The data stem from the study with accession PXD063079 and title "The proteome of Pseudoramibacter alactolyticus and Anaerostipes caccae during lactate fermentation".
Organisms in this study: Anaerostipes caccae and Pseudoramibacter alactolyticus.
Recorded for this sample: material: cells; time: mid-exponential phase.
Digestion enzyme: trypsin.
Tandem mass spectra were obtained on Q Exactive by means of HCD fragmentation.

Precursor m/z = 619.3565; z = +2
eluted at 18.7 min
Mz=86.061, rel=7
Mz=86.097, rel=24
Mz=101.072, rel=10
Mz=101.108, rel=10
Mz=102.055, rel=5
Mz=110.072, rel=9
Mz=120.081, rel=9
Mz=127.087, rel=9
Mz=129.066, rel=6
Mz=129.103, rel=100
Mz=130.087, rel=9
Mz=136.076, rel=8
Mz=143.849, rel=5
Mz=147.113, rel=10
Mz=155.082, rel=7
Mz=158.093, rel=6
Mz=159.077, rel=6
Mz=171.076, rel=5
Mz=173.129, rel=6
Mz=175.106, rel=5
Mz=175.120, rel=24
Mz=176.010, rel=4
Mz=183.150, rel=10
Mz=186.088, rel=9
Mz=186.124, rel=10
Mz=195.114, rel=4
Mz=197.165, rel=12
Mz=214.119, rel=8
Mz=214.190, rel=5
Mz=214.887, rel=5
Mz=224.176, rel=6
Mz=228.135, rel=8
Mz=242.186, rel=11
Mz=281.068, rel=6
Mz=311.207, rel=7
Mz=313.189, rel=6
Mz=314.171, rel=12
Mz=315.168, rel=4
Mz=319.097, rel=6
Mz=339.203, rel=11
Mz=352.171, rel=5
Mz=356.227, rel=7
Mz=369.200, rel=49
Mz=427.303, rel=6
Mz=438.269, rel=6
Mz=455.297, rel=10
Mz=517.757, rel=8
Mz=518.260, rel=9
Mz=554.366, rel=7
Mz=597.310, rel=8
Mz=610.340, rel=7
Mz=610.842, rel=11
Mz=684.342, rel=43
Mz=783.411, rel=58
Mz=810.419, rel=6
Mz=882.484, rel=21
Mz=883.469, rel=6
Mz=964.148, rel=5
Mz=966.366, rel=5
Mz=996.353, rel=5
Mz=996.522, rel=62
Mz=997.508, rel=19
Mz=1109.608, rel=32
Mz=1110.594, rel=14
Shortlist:
  KLNVVSLDGHR, high
Molecular formula: C53H92N18O16
Calculated mass: 1236.6939 Da
Error: +3.7 ppm
Bonds covered: 8 of 10
From protein: Beta sliding clamp (dnaN, B0MGR3)
Position in protein: 165-175
Species: Anaerostipes caccae
Precursor neutral mass: 1236.698 Da
Stretches of unproven order: L7-D8, G9-H10
Annotated peaks:
m/z 175.120: y1
m/z 369.200: y3
m/z 597.310: y5
m/z 684.342: y6
m/z 783.411: y7
m/z 882.484: y8
m/z 996.522: y9
m/z 1109.608: y10
m/z 242.186: b2
m/z 356.227: b3
m/z 455.297: b4
m/z 554.366: b5
m/z 158.093: y1-17
m/z 352.171: y3-17
m/z 224.176: b2-18
m/z 339.203: b3-17
m/z 438.269: b4-17
m/z 101.108: a1
m/z 214.190: a2
m/z 427.303: a4
m/z 610.842: prec-17^2
m/z 186.124: internal NV-28
m/z 214.119: internal NV
m/z 228.135: internal LN
m/z 313.189: internal NVV
m/z 86.097: imm(L/I)
m/z 110.072: imm(H)